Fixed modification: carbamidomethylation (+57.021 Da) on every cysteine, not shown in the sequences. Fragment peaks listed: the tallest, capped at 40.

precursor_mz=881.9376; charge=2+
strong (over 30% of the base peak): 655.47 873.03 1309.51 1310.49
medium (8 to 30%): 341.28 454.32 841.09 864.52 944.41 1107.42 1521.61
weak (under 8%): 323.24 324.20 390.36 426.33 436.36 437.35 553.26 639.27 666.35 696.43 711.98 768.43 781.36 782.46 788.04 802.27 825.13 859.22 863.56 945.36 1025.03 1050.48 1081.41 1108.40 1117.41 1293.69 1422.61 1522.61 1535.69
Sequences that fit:
  QVLIPMGM(ox)TSENVAEK (0.80)
  QVLIPM(ox)GMTSENVAEK (0.05)
The site of the modification is ambiguous.
Neutral mass: 1761.861 Da
What each peak is, assuming the first: b3-H2O (323.24) | b3 (341.28) | a4 (426.33) | b4-H2O (436.36) | b4-NH3 (437.35) | b4 (454.32) | y12(2+) (655.47) | y13(2+) (711.98) | y14(2+) (768.43) | precursor-H2O(2+) (873.03) | y10 (1081.41) | y12 (1309.51) | y12 isotope (1310.49) | y13 (1422.61) | y14 (1535.69)

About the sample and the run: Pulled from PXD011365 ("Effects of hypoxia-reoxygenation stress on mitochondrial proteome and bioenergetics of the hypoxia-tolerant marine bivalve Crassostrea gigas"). Sample origin: Magallana gigas. The sample: material: gill mitochondria; extract: phosphoprotein-enriched mitochondrial proteins. The proteins underwent trypsin digestion. Fragment m/z values are accurate only to about 0.5.